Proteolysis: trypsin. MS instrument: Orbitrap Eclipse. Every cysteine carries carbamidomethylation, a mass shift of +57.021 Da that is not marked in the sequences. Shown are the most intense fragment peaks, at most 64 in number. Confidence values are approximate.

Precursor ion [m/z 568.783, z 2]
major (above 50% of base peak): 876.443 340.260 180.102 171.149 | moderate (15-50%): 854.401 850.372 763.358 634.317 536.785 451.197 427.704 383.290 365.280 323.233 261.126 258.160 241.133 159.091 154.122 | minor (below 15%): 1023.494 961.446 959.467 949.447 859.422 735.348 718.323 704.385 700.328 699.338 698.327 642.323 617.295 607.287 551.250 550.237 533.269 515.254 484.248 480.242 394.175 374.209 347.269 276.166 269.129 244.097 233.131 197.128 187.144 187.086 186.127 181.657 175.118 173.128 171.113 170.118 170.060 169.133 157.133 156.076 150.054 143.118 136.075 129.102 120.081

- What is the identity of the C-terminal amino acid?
  Arginine (R).

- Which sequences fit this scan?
  - LM(+15.99)LETQETR (very high, 99%)

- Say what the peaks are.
  175.118 (y1); 276.166 (y2); 533.269 (y4); 634.317 (y5); 763.358 (y6); 876.443 (y7); 261.126 (b2); 374.209 (b3); 258.160 (y2-H2O); 515.254 (y4-H2O); 617.295 (y5-NH3); 859.422 (y7-NH3); 197.128 (b2-CH4SO); 233.131 (a2); 536.785 (p-CH4SO++)
Probably mixed in: WVDQGVGCSK, 2+, precursor 568.26. Ions: 394.175 (y3); 451.197 (y4); 607.287 (y6); 735.348 (y7); 850.372 (y8); 949.447 (y9)